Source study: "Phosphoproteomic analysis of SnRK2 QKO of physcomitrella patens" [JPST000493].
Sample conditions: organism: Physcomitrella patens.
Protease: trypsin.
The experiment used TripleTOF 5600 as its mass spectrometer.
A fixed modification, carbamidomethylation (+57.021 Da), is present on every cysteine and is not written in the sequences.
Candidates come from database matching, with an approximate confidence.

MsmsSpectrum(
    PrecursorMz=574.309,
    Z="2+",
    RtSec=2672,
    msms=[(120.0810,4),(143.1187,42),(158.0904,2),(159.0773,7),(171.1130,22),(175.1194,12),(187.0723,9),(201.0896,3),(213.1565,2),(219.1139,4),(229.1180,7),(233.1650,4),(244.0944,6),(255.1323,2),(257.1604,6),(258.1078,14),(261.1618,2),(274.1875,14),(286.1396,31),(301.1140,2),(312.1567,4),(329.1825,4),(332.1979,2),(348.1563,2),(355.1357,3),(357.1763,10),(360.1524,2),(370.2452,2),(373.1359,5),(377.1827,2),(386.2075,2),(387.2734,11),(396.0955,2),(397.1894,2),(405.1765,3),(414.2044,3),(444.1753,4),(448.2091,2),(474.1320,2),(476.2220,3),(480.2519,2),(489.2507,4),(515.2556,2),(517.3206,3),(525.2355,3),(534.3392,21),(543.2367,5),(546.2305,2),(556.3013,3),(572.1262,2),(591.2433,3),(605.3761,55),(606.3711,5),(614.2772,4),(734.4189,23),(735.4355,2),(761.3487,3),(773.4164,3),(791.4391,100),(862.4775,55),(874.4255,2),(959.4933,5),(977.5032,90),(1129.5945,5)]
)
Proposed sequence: GLDAGEAFIVR
Assignment confidence: 99%
Not ruled out: none in contention
Modifications: none
Calculated monoisotopic mass: 1146.6033 Da
Explained intensity: 89%
Backbone bonds with an ion: 9 of 10
Ion assignments:
ion	m/z
y1	175.1194
y2	274.1875
y3	387.2734
y4	534.3392
y5	605.3761
y6	734.4189
y7	791.4391
y8	862.4775
y9	977.5032
y9²⁺	489.2507
b2	171.1130
b3	286.1396
b4	357.1763
b6	543.2367
b7	614.2772
b8	761.3487
b9	874.4255
y1-NH3	158.0904
y2-NH3	257.1604
y3-NH3	370.2452
y9-H2O	959.4933
y9-H2O²⁺	480.2519
b6-H2O	525.2355
a2	143.1187
a4	329.1825
int(DA-CO)	159.0773
int(DA)	187.0723
int(AF)	219.1139
int(LD)	229.1180
int(FI-CO)	233.1650
int(DAG)	244.0944
int(AGE)	258.1078
int(FI)	261.1618
int(AFI)	332.1979
int(EAF)	348.1563
int(DAGE)	373.1359
int(GEAF)	405.1765
immonium F	120.0810